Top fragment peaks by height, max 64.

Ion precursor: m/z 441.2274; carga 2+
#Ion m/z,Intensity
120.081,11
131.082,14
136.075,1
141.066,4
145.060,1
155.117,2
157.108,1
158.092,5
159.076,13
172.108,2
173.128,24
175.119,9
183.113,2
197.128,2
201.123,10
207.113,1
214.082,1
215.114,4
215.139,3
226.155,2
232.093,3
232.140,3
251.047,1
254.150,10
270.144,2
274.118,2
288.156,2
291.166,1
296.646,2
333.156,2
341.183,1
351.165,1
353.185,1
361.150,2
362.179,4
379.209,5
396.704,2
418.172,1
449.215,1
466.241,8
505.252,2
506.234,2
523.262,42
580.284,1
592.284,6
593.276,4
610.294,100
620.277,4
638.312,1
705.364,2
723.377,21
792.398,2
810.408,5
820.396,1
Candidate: ASLSGSFGR (0.99)
Mods: none
Chemical formula: C37H60N12O13
Precursor mass error: -0.0 ppm
Share of listed intensity explained: 90%
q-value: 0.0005
Organism: Echinicola pacifica
Measured neutral mass: 880.440 Da
Residues the ladder does not order: none
Peaks accounted for: y6 610.294; y5 523.262; internal SL-CO 173.128; y7 723.377; a2 131.082; b2 159.076; immonium F 120.081; b3-H2O 254.150; internal SL 201.123; y1 175.119; y4 466.241; y6-H2O 592.284; y8 810.408; y3 379.209; y1-NH3 158.092; y2-NH3 215.114; y3-NH3 362.179; b2-H2O 141.066; y2 232.140; internal SGS 232.093; internal SL-H2O 183.113; y5-NH3 506.234; y5-H2O 505.252; internal SLS 288.156; y7-H2O 705.364; y6-H2O++ 296.646; y8-H2O 792.398; internal SLS-H2O 270.144; y8-H2O++ 396.704; internal SG 145.060; internal SGS-H2O 214.082; y1-H2O 157.108; y4-NH3 449.215; y7-H2O++ 353.185; b4-H2O 341.183

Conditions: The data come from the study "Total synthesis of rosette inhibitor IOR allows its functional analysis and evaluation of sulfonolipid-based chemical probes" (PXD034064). Proteolysis: trypsin.